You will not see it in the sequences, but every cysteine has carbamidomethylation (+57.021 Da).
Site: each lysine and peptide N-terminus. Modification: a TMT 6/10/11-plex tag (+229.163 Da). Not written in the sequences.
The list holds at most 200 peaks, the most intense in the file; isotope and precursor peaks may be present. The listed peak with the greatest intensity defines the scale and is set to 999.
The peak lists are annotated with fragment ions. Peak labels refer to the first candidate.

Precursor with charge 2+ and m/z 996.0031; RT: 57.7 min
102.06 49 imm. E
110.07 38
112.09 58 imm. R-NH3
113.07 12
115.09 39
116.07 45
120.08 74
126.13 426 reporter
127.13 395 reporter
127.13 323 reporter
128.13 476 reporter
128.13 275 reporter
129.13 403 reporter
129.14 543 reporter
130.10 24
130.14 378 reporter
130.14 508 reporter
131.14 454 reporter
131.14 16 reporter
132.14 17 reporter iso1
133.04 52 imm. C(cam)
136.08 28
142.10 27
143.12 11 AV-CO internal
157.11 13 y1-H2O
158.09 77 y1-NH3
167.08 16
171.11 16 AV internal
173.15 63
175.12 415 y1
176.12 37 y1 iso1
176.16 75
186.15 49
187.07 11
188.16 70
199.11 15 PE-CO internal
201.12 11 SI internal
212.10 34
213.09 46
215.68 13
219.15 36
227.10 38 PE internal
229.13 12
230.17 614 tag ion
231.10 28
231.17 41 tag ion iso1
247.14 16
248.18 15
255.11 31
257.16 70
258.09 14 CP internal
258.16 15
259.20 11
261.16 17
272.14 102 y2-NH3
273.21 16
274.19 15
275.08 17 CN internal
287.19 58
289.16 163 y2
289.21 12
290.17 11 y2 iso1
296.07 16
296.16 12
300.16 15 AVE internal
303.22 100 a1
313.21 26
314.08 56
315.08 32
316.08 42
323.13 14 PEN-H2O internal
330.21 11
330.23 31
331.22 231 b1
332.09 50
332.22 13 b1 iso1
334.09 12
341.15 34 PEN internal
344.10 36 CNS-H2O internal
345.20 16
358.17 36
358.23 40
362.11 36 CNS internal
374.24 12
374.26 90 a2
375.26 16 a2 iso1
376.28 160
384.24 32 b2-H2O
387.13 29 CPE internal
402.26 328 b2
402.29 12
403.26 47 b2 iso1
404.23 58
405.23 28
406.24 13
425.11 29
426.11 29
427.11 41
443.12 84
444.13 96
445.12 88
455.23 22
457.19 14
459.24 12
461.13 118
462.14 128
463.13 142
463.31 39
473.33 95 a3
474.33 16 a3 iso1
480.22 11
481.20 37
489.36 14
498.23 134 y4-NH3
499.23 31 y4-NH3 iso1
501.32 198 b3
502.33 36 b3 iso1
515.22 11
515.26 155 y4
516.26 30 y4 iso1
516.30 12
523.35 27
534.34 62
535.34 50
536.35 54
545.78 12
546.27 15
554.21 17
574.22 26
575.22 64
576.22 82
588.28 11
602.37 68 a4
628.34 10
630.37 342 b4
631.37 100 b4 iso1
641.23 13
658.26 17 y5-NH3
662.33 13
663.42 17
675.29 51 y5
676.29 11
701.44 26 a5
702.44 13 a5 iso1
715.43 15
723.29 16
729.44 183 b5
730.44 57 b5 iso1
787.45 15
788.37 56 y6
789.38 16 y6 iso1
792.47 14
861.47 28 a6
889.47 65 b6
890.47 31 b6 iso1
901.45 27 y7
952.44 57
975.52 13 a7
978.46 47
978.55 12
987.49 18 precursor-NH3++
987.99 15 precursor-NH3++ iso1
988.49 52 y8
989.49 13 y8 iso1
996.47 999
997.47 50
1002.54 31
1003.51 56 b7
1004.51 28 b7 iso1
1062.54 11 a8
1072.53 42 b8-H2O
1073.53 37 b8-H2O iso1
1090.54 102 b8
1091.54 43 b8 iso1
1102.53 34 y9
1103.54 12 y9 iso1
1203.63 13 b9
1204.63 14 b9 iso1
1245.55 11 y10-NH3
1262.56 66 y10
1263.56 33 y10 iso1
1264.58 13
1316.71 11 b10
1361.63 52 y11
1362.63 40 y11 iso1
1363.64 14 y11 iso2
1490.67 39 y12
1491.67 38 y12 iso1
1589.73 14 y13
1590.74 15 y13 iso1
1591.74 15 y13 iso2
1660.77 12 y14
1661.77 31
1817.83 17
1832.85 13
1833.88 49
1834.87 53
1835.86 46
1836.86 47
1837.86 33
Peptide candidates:
1. TAVEVCNSILCPENR (confidence 99%)
Modified residues: only the fixed ones; Monoisotopic mass: 1989.9815 Da; Backbone bonds with an ion: 13 of 14; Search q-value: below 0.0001; Taxon: Mus musculus; Precursor neutral mass: 1989.992 Da; Order not fixed by the main ion series: P12-E13

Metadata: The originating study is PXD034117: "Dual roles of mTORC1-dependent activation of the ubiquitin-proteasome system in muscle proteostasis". Sample from Mus musculus. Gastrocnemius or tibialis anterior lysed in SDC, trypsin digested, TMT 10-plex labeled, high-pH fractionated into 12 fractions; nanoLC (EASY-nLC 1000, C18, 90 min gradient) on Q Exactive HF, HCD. Conditions of this sample: material: skeletal muscle. Proteins were proteolysed with trypsin. Recorded on Q Exactive HF.